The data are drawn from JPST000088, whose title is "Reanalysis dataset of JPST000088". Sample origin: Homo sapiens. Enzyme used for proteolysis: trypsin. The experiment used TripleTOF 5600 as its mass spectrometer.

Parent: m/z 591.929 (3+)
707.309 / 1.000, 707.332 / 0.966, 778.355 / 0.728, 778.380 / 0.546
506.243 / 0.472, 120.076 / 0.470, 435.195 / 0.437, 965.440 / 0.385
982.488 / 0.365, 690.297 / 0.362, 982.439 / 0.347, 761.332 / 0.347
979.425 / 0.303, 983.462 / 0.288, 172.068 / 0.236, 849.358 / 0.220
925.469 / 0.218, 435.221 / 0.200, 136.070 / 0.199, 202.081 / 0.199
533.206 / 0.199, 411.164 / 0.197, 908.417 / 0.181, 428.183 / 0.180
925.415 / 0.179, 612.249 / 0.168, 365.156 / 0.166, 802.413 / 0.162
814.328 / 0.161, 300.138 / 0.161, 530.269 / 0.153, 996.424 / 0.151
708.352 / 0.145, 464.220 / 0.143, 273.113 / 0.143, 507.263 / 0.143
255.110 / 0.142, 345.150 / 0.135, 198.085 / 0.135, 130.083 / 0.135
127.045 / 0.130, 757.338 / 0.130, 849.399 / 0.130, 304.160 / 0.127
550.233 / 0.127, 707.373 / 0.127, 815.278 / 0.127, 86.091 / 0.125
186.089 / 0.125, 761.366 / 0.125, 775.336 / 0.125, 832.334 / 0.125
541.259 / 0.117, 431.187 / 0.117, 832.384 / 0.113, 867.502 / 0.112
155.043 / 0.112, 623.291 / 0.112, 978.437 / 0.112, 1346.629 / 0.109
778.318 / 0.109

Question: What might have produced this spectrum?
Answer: GNAGQSNYGFANSAMER (confident)

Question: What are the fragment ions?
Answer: b2-NH3 (155.043), y2 (304.160), y6-H2O++ (345.150), b5-NH3 (411.164), b5 (428.183), y3 (435.195), y4 (506.243), b7-NH3 (612.249), y6-NH3 (690.297), y6 (707.309), y14-H2O++ (757.338), y7-NH3 (761.332), y7 (778.355), b9-NH3 (832.334), b9 (849.358), y8 (925.415), y9 (982.439), b10 (996.424)